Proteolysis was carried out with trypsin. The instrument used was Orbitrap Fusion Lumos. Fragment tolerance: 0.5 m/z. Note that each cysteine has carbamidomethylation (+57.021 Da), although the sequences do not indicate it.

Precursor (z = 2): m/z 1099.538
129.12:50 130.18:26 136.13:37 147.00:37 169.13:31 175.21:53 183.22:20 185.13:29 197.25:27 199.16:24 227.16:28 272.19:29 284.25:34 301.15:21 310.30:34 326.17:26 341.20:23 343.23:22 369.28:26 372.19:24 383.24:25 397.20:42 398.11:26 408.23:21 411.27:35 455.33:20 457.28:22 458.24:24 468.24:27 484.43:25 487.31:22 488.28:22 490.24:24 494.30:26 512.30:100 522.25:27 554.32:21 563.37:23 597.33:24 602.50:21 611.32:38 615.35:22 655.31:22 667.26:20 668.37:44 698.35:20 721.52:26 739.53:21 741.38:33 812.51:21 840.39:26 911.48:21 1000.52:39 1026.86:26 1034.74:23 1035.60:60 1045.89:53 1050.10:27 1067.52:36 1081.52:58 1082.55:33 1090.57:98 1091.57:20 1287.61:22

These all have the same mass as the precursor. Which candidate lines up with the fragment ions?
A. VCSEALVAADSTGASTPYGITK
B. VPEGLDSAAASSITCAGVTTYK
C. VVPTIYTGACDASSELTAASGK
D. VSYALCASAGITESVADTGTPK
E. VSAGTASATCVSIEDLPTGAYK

Answer B: VPEGLDSAAASSITCAGVTTYK. Matched fragment ions of the b and y series: 2 for A, 16 for B, 5 for C, 2 for D and 6 for E.

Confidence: 99%
Interpreted peaks:
mz,ion
512.30,y4
1090.57,precursor-H2O^2+
129.12,y1-H2O
668.37,y6
1000.52,y9
611.32,y5 or b6
136.13,immonium Y
147.00,y1
1067.52,b12-H2O
411.27,y3
310.30,y2
741.38,a8
169.13,a2
1050.10,y21^2+
197.25,b2
468.24,a5
840.39,b9
326.17,b3
494.30,y4-H2O
383.24,b4
1287.61,y12
911.48,b10
739.53,y7
812.51,a9
698.35,b7